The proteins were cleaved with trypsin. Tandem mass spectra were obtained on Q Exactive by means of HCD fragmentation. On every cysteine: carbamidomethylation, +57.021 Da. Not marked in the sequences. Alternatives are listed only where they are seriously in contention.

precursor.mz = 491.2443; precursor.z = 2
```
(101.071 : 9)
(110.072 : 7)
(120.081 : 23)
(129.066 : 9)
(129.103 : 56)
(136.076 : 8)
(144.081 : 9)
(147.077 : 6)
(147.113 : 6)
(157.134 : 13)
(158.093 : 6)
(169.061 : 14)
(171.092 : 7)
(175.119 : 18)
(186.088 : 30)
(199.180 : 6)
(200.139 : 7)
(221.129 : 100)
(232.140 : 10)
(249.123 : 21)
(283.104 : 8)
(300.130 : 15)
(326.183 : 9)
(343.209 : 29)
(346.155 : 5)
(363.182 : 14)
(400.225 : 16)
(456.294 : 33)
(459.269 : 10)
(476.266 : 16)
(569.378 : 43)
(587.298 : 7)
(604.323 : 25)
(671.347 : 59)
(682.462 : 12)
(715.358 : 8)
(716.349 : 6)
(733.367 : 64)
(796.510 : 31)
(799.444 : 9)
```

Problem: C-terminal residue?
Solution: The residue is arginine (R).

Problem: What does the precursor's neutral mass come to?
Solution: A neutral mass of 980.474 Da follows from (m/z − 1.00728) × 2.

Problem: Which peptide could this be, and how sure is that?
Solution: TFEQLMGR
Match probability: 0.99

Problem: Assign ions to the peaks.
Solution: a2 221.13; y6 733.37; y5 604.32; imm. F 120.08; b2 249.12; y1 175.12; y4 476.27; y3 363.18; y2 232.14; imm. Q 101.07; y6-18 715.36; y5-17 587.30; y1-17 158.09; y3-17 346.16
Probably co-isolated: GQNLLLPAR (2+), giving b2 186.09; b3 300.13; y3 343.21; y4 456.29; y5 569.38; y6 682.46